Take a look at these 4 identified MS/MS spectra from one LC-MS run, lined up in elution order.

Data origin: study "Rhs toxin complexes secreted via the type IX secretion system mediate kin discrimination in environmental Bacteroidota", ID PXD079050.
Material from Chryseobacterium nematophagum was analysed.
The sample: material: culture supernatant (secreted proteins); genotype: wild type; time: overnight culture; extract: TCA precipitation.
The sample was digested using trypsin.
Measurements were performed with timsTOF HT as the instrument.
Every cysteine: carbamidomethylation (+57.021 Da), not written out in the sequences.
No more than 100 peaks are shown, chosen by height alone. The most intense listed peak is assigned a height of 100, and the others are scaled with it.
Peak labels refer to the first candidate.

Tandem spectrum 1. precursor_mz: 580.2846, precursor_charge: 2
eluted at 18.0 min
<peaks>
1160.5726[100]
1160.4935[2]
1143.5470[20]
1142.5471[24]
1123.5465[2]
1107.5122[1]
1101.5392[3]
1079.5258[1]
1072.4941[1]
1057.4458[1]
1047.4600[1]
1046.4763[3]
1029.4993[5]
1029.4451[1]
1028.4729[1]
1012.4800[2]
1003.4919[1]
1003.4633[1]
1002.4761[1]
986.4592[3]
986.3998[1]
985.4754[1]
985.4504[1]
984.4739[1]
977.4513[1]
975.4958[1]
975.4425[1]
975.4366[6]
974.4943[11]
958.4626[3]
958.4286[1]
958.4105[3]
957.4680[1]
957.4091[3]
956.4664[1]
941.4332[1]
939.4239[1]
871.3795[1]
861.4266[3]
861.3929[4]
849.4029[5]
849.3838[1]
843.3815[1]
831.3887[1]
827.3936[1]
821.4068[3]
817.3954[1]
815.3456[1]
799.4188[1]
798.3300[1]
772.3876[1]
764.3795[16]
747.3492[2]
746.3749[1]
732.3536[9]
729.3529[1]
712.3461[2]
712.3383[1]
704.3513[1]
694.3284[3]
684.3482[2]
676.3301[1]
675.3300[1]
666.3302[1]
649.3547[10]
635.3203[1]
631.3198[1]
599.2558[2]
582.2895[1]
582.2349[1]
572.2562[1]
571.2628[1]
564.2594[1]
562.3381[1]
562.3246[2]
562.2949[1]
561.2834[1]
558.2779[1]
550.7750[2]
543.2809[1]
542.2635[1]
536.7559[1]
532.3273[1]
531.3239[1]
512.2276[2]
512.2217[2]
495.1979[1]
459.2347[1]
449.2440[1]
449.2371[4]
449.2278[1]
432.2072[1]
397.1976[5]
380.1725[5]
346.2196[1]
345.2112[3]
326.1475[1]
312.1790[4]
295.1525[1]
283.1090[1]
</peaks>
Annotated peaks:
y3: 345.2112
y5: 561.2834
y6: 675.3300
y7: 732.3536
y8: 861.3929
y9: 975.4366
y10: 1046.4763
b8: 815.3456
y5-18: 543.2809
y8-18: 843.3815
y10-18: 1028.4729
y10-17: 1029.4451
b8-17: 798.3300
Putative peptide: LANEGNTDPTK
ID confidence: highly likely, 90%
Lower-ranked matches: none
Taxon: Chryseobacterium nematophagum

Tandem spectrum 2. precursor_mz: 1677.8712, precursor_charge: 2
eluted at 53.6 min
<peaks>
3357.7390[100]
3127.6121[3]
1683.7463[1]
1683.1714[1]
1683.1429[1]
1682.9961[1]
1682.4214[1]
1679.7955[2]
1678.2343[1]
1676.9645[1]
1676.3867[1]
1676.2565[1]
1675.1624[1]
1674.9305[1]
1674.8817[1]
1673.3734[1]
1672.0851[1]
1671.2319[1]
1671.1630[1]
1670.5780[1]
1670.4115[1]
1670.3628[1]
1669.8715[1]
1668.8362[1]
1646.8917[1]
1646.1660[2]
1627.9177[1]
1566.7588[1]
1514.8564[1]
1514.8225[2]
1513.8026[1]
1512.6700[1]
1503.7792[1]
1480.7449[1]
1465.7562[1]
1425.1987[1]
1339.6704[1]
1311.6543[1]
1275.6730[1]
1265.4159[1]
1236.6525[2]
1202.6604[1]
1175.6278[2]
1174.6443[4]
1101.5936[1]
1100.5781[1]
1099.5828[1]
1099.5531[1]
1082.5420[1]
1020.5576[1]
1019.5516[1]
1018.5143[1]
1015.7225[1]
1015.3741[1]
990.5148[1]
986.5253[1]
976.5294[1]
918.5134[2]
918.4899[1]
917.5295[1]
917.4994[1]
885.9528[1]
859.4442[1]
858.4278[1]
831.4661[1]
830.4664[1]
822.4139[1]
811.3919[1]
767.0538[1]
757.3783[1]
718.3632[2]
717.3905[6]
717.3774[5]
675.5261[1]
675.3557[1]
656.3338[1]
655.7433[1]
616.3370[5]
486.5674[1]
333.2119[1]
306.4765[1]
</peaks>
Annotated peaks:
y6: 616.3370
y7: 717.3905
y8: 830.4664
y9: 917.4994
y12: 1174.6443
y29: 3127.6121
b6: 656.3338
b7: 757.3783
b8: 858.4278
b10: 1099.5828
y19-18^2: 1018.5143
b10-17: 1082.5420
parent-18^2: 1668.8362
y8 isotope: 831.4661
b10 isotope: 1100.5781
Putative peptide: NLPALM[Oxidation]TTQITTYTYNPQIGVTSITPTSGVR
ID confidence: highly likely, 90%
Lower-ranked matches: none
Taxon: Chryseobacterium nematophagum

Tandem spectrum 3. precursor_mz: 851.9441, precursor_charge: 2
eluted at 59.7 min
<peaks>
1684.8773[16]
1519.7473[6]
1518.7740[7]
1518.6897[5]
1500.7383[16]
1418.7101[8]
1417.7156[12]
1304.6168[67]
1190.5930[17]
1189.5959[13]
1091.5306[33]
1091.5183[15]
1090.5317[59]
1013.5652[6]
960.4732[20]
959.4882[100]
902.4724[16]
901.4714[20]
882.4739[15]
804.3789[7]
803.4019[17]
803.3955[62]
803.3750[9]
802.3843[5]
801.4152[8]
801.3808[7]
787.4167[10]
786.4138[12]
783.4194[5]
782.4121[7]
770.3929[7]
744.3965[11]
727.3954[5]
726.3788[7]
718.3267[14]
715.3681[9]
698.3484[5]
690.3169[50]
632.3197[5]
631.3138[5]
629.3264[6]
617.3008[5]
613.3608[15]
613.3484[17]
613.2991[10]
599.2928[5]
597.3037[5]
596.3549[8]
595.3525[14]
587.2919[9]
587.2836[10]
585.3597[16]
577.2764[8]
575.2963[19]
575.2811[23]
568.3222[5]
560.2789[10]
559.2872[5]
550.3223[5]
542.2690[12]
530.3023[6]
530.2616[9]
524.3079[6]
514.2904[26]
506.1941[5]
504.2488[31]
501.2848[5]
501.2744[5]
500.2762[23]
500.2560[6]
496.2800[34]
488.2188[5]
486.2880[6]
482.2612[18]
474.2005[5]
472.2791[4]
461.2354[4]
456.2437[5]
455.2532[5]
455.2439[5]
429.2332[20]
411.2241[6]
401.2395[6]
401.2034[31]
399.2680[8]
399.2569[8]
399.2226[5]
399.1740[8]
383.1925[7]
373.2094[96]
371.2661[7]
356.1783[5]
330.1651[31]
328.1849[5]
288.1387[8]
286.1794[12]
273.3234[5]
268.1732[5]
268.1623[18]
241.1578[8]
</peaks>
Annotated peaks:
y3: 373.2094
y4: 504.2488
y5: 575.2811
y6: 690.3169
y7: 803.3955
y9: 959.4882
y10: 1090.5317
y11: 1189.5959
y12: 1304.6168
y13: 1417.7156
y14: 1518.7740
b3: 286.1794
b4: 399.2569
b5: 514.2904
b6: 613.3608
b7: 744.3965
b8: 801.4152
b10: 1013.5652
y3-17: 356.1783
y14-18: 1500.7383
b3-18: 268.1623
b5-18: 496.2800
b6-18: 595.3525
b7-18: 726.3788
b9-18: 882.4739
a4: 371.2661
a6: 585.3597
internal VMG: 288.1387
internal LDV: 328.1849
internal TLD: 330.1651
internal VLDA: 399.2226
internal ATLD: 401.2034
internal TLDV: 429.2332
b6-18 isotope: 596.3549
y10 isotope: 1091.5306
y11 isotope: 1190.5930
y13 isotope: 1418.7101
Putative peptide: IATLDVMGVLDAMPEK
ID confidence: almost certain, 99%
Lower-ranked matches: none
Taxon: Chryseobacterium nematophagum

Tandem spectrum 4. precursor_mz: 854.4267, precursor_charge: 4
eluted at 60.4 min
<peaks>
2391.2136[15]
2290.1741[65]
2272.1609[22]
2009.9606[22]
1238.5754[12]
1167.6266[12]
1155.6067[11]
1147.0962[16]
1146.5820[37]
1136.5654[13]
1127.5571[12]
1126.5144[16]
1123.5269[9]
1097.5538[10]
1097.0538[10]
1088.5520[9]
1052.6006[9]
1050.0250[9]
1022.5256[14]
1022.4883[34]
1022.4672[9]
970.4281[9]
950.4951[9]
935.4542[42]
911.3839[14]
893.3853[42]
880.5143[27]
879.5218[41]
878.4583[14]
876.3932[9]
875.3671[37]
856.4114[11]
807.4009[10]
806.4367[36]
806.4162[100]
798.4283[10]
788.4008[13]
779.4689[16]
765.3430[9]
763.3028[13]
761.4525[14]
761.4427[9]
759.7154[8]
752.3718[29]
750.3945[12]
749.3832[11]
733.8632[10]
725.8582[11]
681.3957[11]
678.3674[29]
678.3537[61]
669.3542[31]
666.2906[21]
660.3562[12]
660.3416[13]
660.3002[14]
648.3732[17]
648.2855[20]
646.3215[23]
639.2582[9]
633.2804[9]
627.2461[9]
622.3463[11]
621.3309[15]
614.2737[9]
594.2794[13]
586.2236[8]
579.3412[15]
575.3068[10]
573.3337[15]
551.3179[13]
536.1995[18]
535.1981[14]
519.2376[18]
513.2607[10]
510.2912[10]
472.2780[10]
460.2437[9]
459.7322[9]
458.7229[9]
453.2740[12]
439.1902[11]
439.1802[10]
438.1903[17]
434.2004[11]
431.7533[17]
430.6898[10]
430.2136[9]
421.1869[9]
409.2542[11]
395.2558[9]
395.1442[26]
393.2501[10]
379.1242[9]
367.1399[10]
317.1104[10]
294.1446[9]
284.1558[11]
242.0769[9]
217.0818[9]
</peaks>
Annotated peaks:
y3: 393.2501
y6: 621.3309
y7: 678.3537
y8: 749.3832
y9: 806.4162
y10: 935.4542
y11: 1022.4883
y12: 1123.5269
y13: 1238.5754
y18^2: 856.4114
y23^2: 1097.0538
y24: 2290.1741
y25: 2391.2136
b3: 395.1442
b6: 666.2906
b9: 911.3839
y23-17^2: 1088.5520
y24-18: 2272.1609
y24-18^2: 1136.5654
b5-18: 535.1981
b6-18: 648.2855
b9-18: 893.3853
a3: 367.1399
y23^2 isotope: 1097.5538
Putative peptide: CSFASLGTSITPPLTGLSLTATDTSEGAGGNGFVK
ID confidence: almost certain, 99%
Lower-ranked matches: none